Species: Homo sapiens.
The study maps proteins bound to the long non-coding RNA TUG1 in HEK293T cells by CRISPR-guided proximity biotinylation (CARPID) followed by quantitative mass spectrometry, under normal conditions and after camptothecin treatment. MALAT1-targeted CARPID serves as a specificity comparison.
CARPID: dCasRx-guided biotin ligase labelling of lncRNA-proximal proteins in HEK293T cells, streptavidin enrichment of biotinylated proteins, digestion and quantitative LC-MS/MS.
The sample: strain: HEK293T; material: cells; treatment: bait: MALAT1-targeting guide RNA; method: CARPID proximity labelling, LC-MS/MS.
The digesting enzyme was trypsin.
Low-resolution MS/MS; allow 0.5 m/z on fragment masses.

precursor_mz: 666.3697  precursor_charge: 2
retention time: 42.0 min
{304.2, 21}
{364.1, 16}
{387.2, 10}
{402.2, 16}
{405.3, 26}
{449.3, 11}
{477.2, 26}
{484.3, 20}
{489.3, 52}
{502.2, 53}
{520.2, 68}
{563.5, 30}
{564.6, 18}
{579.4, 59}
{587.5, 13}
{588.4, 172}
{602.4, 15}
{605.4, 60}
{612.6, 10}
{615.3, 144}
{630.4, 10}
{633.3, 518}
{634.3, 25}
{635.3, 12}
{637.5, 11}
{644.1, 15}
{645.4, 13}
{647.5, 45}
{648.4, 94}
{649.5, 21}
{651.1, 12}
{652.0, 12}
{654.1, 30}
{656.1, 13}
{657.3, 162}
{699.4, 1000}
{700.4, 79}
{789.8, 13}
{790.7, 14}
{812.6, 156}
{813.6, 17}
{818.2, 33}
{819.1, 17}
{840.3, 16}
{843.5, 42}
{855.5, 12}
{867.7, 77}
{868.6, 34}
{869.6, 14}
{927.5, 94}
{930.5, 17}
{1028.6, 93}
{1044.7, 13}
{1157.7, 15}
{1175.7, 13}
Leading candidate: GVFTDIPISNIR
ID confidence: very high, 99%
Modified residues: none
Elemental formula: C60H98N16O18
Calculated mass: 1330.7245 Da
Backbone bonds with an ion: 7 of 11
From protein: Dihydrolipoyllysine-residue acetyltransferase component of pyruvate dehydrogenase complex, mitochondrial (DLAT, P10515)
Protein positions: 418-429
Annotated peaks:
ion	m/z
y6	699.4
b6	633.3
y10²⁺	588.4
parent-H2O²⁺	657.3
y7	812.6
b6-H2O	615.3
y8	927.5
y9	1028.6
y6 13C	700.4
b5	520.2
a6	605.4
b5-H2O	502.2
y4	489.3
b8	843.5
b4	405.3
b6 13C	634.3
b3	304.2
y7 13C	813.6
b9	930.5